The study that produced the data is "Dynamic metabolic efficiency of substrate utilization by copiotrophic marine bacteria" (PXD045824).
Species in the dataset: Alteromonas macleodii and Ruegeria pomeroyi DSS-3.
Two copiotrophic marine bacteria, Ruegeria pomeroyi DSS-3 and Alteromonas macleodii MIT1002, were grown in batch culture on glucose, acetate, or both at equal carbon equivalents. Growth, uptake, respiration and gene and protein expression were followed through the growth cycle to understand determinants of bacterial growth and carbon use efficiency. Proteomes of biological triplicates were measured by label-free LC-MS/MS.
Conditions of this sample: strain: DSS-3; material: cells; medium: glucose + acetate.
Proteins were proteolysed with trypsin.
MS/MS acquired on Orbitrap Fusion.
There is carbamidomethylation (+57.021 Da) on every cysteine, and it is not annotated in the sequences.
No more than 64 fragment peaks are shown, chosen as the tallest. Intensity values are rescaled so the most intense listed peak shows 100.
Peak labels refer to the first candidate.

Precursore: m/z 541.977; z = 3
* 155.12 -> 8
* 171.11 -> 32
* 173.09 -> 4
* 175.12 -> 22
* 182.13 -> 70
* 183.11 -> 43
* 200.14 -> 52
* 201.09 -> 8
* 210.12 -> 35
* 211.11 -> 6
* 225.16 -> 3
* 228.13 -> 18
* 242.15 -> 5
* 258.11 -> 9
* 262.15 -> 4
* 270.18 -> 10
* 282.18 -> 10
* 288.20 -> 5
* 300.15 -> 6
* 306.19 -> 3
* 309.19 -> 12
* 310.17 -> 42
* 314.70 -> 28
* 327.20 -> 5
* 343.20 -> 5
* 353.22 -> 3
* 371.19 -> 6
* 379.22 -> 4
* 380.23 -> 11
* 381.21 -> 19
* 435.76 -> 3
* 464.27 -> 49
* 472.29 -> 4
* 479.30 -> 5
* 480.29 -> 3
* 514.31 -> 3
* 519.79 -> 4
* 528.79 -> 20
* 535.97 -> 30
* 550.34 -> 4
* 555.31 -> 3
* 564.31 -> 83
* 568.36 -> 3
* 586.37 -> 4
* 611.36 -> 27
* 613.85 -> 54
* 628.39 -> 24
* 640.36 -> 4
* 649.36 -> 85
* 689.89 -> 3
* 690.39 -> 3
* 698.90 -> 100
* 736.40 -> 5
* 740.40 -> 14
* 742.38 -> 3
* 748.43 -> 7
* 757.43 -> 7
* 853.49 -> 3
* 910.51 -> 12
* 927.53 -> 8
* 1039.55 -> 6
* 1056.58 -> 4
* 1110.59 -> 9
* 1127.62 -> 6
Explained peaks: 175.12 (y1 +R), 288.20 (y2 +L), 628.39 (y5 +PSR), 314.70 (y5^2+), 757.43 (y6 +E), 379.22 (y6^2+), 435.76 (y7^2+ +I), 927.53 (y8 +G), 464.27 (y8^2+), 1056.58 (y9 +E), 528.79 (y9^2+), 1127.62 (y10 +A), 564.31 (y10^2+), 613.85 (y11^2+ +V), 649.36 (y12^2+ +A), 698.90 (y13^2+ +V), 748.43 (y14^2+ +V), 228.13 (b2 +QV), 327.20 (b3 +V), 514.31 (y4-NH3), 611.36 (y5-NH3), 306.19 (y5-NH3^2+), 740.40 (y6-NH3), 853.49 (y7-NH3), 910.51 (y8-NH3), 1039.55 (y9-NH3), 519.79 (y9-H2O^2+), 1110.59 (y10-NH3), 555.31 (y10-H2O^2+), 640.36 (y12-H2O^2+), 689.89 (y13-H2O^2+), 210.12 (b2-H2O), 211.11 (b2-NH3), 309.19 (b3-H2O), 310.17 (b3-NH3), 380.23 (b4-H2O), 381.21 (b4-NH3), 479.30 (b5-H2O), 550.34 (b6-H2O), 736.40 (b8-H2O), 200.14 (a2), 535.97 (parent-H2O^3+), 171.11 (internal VA), 173.09 (internal AE-CO), 201.09 (internal AE), 242.15 (internal AVA), 258.11 (internal AEG), 270.18 (internal VVA), 300.15 (internal VAE), 371.19 (internal AVAE), 690.39 (y13-H2O^2+ isotope)
Shortlist:
  QVVAVAEGIEPSRLR	99%
Mods: none | Monoisotopic mass: 1622.9104 Da | Matched intensity: 85% | Bond coverage: 12 of 14 | Protein: Manganese ABC transporter, periplasmic protein (sitA, Q5LN46) | Measured neutral mass: 1622.909 Da | Residues the ladder does not order: P11-R13